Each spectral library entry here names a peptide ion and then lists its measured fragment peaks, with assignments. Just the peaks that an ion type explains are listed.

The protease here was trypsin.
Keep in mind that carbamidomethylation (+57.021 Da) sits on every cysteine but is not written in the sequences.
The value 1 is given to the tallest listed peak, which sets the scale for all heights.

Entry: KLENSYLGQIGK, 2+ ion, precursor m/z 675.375
{101.07, 0.093} (immonium Q) / {129.10, 1.000} (y1-H2O) /
{136.08, 0.132} (immonium Y) / {147.11, 0.204} (y1) /
{204.13, 0.537} (y2) / {317.22, 0.128} (y3) /
{428.25, 0.069} (y4-NH3) / {502.30, 0.241} (y5) /
{615.38, 0.109} (y6) / {778.44, 0.086} (y7) /
{848.45, 0.104} (b7) / {1033.53, 0.281} (b9) /
{1108.56, 0.199} (y10) / {1221.65, 0.106} (y11)
Assignment confidence: secure

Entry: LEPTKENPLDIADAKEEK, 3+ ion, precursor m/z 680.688
{102.06, 0.108} (immonium E) / {129.10, 0.284} (y1-H2O) /
{147.11, 0.106} (y1) / {215.14, 1.000} (a2) /
{243.13, 0.552} (b2) / {258.11, 0.128} (internal ADA) /
{258.14, 0.108} (y2-H2O) / {300.16, 0.141} (internal DIA) /
{570.29, 0.188} (internal PTKEN) / {599.98, 0.516} (y16+++) /
{604.33, 0.201} (y5) / {719.35, 0.249} (y6) /
{790.39, 0.493} (y7) / {800.41, 0.185} (y14++) /
{812.41, 0.127} (b7) / {850.94, 0.123} (y15++) /
{890.46, 0.148} (y16-H2O++) / {899.46, 0.793} (y16++) /
{903.48, 0.275} (y8) / {1018.50, 0.453} (y9) /
{1228.64, 0.221} (y11)
Assignment confidence: secure

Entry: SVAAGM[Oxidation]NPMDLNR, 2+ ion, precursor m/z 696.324
{159.11, 0.676} (a2) / {175.12, 0.234} (y1) /
{187.11, 0.587} (b2) / {200.10, 0.124} (internal AAG) /
{205.06, 0.071} (internal GM[Oxidation]) / {258.14, 0.440} (b3) /
{289.16, 0.121} (y2) / {368.19, 0.101} (b5-H2O) /
{402.24, 0.268} (y3) / {517.27, 0.248} (y4) /
{648.31, 0.085} (y5) / {745.36, 1.000} (y6) /
{859.41, 0.450} (y7) / {942.45, 0.073} (y8-CH4SO) /
{999.46, 0.352} (y9-CH4SO) / {1006.44, 0.074} (y8) /
{1063.46, 0.334} (y9) / {1070.50, 0.204} (y10-CH4SO) /
{1134.50, 0.203} (y10) / {1141.54, 0.224} (y11-CH4SO) /
{1205.54, 0.158} (y11)
Assignment confidence: secure

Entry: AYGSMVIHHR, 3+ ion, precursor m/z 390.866
{104.05, 0.112} (immonium M) / {110.07, 0.120} (immonium H) /
{136.08, 1.000} (immonium Y) / {175.12, 0.394} (y1) /
{207.11, 0.361} (a2) / {225.12, 0.051} (y3++) /
{258.09, 0.133} (internal GSM-H2O) / {276.10, 0.065} (internal GSM) /
{312.18, 0.118} (y2) / {375.17, 0.052} (internal GSMV) /
{396.72, 0.056} (y6++) / {449.24, 0.242} (y3) /
{468.74, 0.068} (y8++) / {562.32, 0.300} (y4) /
{661.39, 0.158} (y5)
Assignment confidence: secure